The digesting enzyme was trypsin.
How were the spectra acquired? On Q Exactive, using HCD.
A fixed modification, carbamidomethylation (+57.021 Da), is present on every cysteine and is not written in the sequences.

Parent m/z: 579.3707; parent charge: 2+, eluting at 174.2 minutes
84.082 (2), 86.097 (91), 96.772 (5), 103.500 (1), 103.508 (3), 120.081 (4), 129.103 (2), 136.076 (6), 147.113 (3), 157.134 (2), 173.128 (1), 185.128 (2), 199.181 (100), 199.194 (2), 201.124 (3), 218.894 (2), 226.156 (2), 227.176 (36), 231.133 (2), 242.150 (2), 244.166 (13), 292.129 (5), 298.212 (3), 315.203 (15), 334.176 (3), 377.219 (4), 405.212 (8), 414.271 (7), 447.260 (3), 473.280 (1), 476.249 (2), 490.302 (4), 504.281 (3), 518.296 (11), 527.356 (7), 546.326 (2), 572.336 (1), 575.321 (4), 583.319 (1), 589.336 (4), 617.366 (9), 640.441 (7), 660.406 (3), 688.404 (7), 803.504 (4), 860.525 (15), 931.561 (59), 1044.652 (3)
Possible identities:
1. LIAGYILVAPK, high
Intensity explained: 86% | Backbone bonds with an ion: 10 of 10 | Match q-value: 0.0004 | Neutral mass: 1156.727 Da
Fragment matches: 199.181 is a2; 86.097 is Imm-L/I; 931.561 is y9; 227.176 is b2; 860.525 is y8; 315.203 is y3; 244.166 is y2; 518.296 is b5; 405.212 is internal IAGY; 640.441 is y6; 527.356 is y5; 414.271 is y4; 136.076 is Imm-Y; 292.129 is internal AGY; 490.302 is a5; 803.504 is y7; 1044.652 is y10; 147.113 is y1; 334.176 is internal GYI; 447.260 is internal GYIL; 298.212 is b3; 185.128 is internal IA; 157.134 is internal IA-CO; 129.103 is y1-H2O; 226.156 is y2-H2O; 84.082 is Imm-K-NH3; 242.150 is internal IAG